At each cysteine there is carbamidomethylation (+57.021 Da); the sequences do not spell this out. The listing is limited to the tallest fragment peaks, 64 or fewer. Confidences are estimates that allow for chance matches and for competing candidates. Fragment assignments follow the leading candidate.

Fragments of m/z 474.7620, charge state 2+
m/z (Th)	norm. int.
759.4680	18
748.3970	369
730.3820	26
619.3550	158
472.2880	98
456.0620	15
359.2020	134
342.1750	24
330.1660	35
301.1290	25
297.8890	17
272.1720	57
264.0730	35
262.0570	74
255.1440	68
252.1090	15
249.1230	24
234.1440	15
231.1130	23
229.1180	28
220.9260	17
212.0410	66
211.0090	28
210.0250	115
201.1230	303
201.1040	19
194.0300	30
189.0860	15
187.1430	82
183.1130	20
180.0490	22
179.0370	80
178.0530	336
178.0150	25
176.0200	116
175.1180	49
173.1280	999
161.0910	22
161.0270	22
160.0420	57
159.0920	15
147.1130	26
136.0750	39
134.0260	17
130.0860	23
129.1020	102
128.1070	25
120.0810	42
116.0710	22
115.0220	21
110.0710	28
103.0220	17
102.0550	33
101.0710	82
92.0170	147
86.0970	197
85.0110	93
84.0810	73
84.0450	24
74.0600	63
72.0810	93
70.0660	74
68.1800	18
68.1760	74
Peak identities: [(175.1180, "y1"), (272.1720, "y2"), (359.2020, "y3"), (472.2880, "y4"), (619.3550, "y5"), (748.3970, "y6"), (201.1230, "b2"), (330.1660, "b3"), (255.1440, "y2-17"), (342.1750, "y3-17"), (730.3820, "y6-18"), (183.1130, "b2-18"), (74.0600, "a1"), (173.1280, "a2"), (229.1180, "VE internal"), (70.0660, "imm(P)"), (72.0810, "imm(V)"), (84.0450, "imm(E-18)"), (86.0970, "imm(L/I)"), (102.0550, "imm(E)"), (120.0810, "imm(F)")]
Proposed sequence: TVEFLSPR
Chance of being right: 99%
Chemical formula: C43H69N11O13
Share of listed intensity explained: 58%
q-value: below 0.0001
Organism: Arabidopsis thaliana
Neutral mass: 947.509 Da

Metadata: Taxon: Arabidopsis thaliana. Digest: trypsin.